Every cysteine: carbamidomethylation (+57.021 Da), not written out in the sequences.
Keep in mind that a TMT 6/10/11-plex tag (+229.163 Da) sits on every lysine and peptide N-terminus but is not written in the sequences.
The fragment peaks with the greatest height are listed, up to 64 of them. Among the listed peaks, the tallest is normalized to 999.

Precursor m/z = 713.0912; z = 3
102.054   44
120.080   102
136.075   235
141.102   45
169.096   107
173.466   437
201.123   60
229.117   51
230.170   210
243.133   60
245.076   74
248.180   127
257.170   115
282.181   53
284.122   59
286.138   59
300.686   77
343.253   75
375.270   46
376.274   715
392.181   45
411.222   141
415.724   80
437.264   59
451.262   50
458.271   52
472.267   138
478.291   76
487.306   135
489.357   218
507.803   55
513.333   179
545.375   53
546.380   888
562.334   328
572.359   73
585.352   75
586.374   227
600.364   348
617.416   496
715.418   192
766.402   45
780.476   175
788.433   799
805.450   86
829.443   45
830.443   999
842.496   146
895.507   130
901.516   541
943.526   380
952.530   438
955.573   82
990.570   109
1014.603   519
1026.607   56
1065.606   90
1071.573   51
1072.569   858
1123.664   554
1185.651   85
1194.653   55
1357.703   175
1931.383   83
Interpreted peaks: 788.433 b6, 376.274 y1, 1123.664 y8, 901.516 b7, 1014.603 b8, 600.364 y3, 562.334 y8^2, 230.170 cleaved tag, 513.333 y2, 842.496 y5, 411.222 int. PALE, 257.170 y2^2, 955.573 y6, 300.686 y3^2, 478.291 y6^2, 343.253 b1, 572.359 b4, 1026.607 y7, 282.181 int. IPA, 102.054 imm E
Candidate sequences:
#1 ISAATDIIPALEISHK (confidence 99%)
PTMs: only the fixed ones | Molecular formula: C91[13C]8H167N21[15N]2O28 | Precursor mass error: -2.0 ppm | Explained intensity: 39% | Backbone bonds with an ion: 11 of 15 | Species: Chaetomium thermophilum
Probable second peptide in the scan: GSLVEDIEIGDYAGIK (3+), giving 487.306 b3, 489.357 y2, 546.380 y3, 586.374 b4, 617.416 y4, 715.418 b5, 780.476 y5, 830.443 b6, 895.507 y6, 943.526 b7, 952.530 y7, 1065.606 y8, 1072.569 b8, 1185.651 b9, 1194.653 y9, 1357.703 b11

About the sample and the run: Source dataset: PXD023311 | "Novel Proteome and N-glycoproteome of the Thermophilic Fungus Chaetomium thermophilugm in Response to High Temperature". Organism of origin: Thermochaetoides thermophila. Recorded for this sample: strain: CGMCC 3.17990; material: mycelium; medium: CCM medium; time: 3 days growth; temperature: 30, 50 and 55 °C mixed in one TMT set; fraction: 12. The digesting enzyme was trypsin. Instrument and fragmentation method: Q Exactive Plus, HCD.